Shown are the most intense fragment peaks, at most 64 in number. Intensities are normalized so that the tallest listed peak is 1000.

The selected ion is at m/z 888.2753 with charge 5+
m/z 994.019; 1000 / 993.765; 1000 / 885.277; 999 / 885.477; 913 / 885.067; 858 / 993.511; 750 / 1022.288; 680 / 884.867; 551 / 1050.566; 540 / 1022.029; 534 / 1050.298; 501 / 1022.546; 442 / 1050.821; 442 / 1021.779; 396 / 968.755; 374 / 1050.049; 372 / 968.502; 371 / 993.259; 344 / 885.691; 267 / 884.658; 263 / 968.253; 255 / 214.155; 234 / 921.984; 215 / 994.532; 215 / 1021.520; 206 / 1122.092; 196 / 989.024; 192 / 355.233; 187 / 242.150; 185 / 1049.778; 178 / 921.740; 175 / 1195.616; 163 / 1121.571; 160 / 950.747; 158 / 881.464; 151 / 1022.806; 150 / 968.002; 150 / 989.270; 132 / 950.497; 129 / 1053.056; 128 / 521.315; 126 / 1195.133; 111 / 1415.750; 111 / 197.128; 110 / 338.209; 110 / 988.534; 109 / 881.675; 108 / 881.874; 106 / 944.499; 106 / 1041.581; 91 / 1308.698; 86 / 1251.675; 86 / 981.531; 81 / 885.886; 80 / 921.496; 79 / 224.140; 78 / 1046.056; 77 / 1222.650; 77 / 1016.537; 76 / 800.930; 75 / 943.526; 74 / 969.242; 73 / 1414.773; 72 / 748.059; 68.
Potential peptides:
#1 QLLLTADDRVNPC[Carbamidomethyl]IGGVILFHETLYQKADDGRPFPQVIK: fairly high, 90%
Share of listed intensity explained: 24%
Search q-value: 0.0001
Taxon: Mus musculus
Measured neutral mass: 4436.340 Da
Stretches of unproven order: Q1-L2, L4-I14, G15-I18, T23-L24, Y25-D30, G31-K39
Ion assignments:
y9 2+ 521.315
y15 2+ 881.464
y17 2+ 988.534
y18 2+ 1053.056
y19 2+ 1121.571
y19 3+ 748.059
y20 2+ 1195.133
y21 2+ 1251.675
y25 2+ 1414.773
y25 3+ 943.526
b2 242.150
b3 355.233
b18 2+ 968.502
b2-H2O 224.140
b3-NH3 338.209
b11-NH3 1222.650
b19-NH3 2+ 1016.537
a2 214.155
precursor-H2O 5+ 884.658
precursor-NH3 5+ 884.867
precursor-NH3 5+ M+1 885.067

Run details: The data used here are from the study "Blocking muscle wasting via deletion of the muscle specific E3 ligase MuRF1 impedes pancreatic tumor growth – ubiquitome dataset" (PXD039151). The biological material was derived from Mus musculus. Protease for the digest: trypsin. Note that the data were acquired on Orbitrap Fusion Lumos with HCD fragmentation.